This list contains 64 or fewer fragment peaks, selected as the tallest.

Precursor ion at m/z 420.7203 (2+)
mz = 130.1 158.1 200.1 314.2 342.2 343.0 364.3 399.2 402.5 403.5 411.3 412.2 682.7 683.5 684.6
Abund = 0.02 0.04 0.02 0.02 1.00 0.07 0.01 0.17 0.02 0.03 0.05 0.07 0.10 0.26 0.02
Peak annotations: no ion series assigned
Call: unidentified

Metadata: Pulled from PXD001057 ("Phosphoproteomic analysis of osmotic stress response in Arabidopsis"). organism=Arabidopsis thaliana. Sample conditions: strain: Columbia-0; genotype: wild type; time: 10 d growth, 5 min treatment; medium: modified Murashige and Skoog liquid medium with 1% sucrose; extract: soluble fraction, phosphopeptides enriched by TiO2; fraction: SCX fraction 4. Spectra from LTQ Orbitrap. Fragment tolerance: 0.5 m/z.